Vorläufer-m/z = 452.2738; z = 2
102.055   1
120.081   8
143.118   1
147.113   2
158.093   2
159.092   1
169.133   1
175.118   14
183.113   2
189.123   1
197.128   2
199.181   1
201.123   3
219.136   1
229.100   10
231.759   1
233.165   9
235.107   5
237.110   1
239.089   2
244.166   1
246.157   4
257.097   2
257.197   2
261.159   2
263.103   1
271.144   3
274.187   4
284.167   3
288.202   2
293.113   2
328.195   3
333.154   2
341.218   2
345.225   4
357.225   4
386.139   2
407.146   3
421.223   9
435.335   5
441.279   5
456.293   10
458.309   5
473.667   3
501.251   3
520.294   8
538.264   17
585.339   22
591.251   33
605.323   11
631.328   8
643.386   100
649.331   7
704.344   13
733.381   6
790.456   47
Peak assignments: {"immonium F": 120.081, "y1-NH3": 158.093, "y1": 175.118, "a2": 233.165, "b2": 261.159, "y2": 288.202, "y3-NH3": 328.195, "int FGQ": 333.154, "y3": 345.225, "y4-NH3": 441.279, "y4": 458.309, "y6": 643.386, "y7": 790.456}
Best candidate: LFGQLGLR
Certainty: 99%
Molecular formula: C42H70N12O10
Monoisotopic mass: 902.5338 Da
Matched intensity: 48%
Cleavages seen: 6 of 7
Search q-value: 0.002
Source protein: SAP domain-containing protein (CHLRE_15g635650v5, A0A0M5MUP5)
Measured neutral mass: 902.533 Da
Order not shown by the fragments: G3-Q4

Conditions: organism=Chlamydomonas reinhardtii. The sample: material: cells, membrane-enriched pellet; treatment: UV-B; time: 16 h; medium: High Salt Medium. Peptides were produced with trypsin as the protease. MS/MS acquired on Q Exactive HF.